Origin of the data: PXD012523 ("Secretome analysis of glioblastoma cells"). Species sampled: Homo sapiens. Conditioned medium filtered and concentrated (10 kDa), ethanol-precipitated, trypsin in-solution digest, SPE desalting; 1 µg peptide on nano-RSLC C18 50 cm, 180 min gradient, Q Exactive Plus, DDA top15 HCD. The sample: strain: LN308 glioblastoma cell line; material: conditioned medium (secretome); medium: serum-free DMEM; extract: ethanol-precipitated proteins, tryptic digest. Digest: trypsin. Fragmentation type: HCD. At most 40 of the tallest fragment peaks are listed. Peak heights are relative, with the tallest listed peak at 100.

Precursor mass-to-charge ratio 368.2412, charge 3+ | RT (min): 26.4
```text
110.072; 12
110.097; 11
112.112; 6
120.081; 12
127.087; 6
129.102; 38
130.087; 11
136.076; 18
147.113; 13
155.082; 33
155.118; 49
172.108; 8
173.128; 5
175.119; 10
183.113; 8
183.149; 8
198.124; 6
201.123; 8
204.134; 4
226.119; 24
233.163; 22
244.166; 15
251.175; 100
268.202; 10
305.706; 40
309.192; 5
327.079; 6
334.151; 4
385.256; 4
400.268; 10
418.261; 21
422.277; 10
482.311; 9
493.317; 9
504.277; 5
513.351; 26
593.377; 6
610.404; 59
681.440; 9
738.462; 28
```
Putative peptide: [Delta:H(2)C(2)]-LKPGAPLRPK - highly likely
Modifications: an acetaldehyde adduct on the N-terminus
Precursor error: -0.4 ppm
Matched intensity: 70%
Backbone bonds with an ion: 9 of 9
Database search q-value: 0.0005
Protein match: Filamin-A (FLNA, P21333)
Species: Homo sapiens
Ion assignments: b2-17 (251.175) | y5 (610.404) | y5(2+) (305.706) | y1-18 (129.102) | int(PG) (155.082) | y7 (738.462) | y4 (513.351) | int(PGA) (226.119) | y8(2+) (418.261) | y2 (244.166) | y1 (147.113) | y1-17 (130.087) | b2 (268.202) | b4 (422.277) | y3 (400.268) | y6 (681.440) | b5 (493.317) | y9(2+) (482.311) | a1 (112.112) | int(PG-28) (127.087) | y5-17 (593.377)